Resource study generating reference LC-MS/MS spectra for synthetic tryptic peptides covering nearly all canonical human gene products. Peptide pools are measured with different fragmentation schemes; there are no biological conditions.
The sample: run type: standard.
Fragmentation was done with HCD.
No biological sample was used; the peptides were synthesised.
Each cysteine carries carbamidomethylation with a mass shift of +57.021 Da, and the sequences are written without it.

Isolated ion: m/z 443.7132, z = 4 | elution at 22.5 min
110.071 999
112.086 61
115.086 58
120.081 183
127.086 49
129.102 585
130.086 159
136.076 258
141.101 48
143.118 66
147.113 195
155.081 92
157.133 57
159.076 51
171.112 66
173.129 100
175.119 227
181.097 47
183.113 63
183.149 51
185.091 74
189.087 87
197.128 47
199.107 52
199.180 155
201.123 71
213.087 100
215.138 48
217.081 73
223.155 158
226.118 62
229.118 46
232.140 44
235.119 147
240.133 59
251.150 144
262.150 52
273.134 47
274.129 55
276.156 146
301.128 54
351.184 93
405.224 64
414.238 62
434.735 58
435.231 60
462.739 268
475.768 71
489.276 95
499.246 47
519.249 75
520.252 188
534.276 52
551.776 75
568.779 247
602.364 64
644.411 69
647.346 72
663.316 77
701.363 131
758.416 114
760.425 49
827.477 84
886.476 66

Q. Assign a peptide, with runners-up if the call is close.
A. HPTYHPDMIEYRGR 0.99

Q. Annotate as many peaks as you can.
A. 110.071 immonium H; 462.739 y7 2+; 136.076 immonium Y; 568.779 y9 2+; 175.119 y1; 520.252 y8 2+; 130.086 y3 3+; 235.119 b2; 276.156 y4 2+; 663.316 y5-NH3; 112.086 immonium R-NH3; 534.276 y4-NH3; 232.140 y2

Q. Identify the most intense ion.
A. The ion at m/z 110.071 is immonium H, corresponding to the immonium ion of histidine.

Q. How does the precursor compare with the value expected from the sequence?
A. m/z (calc) = 443.7138; error = -1.3 ppm.

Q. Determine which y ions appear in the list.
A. y1, y2, y3, y4, y7, y8 and y9.